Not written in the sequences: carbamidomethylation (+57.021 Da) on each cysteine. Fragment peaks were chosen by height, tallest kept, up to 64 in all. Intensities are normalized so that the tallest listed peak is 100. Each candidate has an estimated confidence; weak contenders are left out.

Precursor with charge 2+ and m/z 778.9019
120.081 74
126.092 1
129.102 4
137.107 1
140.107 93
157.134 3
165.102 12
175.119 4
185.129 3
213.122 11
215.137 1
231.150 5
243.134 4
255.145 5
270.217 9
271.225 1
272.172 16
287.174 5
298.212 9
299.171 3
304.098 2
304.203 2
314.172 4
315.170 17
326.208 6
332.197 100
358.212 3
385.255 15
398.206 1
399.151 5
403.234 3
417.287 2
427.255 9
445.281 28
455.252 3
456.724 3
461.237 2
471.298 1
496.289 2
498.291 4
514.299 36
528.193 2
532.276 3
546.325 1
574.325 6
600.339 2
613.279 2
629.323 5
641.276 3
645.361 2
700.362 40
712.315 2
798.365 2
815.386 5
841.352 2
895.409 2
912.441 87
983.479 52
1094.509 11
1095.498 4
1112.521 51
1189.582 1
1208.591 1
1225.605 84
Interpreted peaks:
175.119,y1
272.172,y2
385.255,y3
514.299,y4
629.323,y5
700.362,y6
815.386,y7
912.441,y8
456.724,y8²⁺
983.479,y9
1112.521,y10
1225.605,y11
332.197,b2
445.281,b3
574.325,b4
645.361,b5
255.145,y2-NH3
496.289,y4-H2O
798.365,y7-NH3
895.409,y8-NH3
1094.509,y10-H2O
1095.498,y10-NH3
315.170,b2-NH3
304.203,a2
417.287,a3
546.325,a4
215.137,internal LE-CO
243.134,internal LE
270.217,internal K(prop)L-CO
298.212,internal K(prop)L
314.172,internal LEA
399.151,internal PDAD
427.255,internal K(prop)LE
498.291,internal K(prop)LEA
528.193,internal PDADE
641.276,internal PDADEL
120.081,immonium F
Match: FK(prop)LEAPDADELPR [90%]
Modifications: propionylation on K2
Molecular formula: C70H109N17O23
Calculated monoisotopic mass: 1555.7882 Da
Explained intensity: 80%
Bond coverage: 11 of 12
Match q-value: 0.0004
Protein match: Aconitate hydratase, mitochondrial (Aco2, Q99KI0)
Residues: 522-534

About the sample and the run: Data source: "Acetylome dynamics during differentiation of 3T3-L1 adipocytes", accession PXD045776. Species sampled: Mus musculus. Sample conditions: strain: 3T3-L1; material: differentiating adipocyte cells; extract: acetyl-lysine peptide immunoaffinity enrichment. The enzyme used for digestion was trypsin. The data come from Q Exactive HF.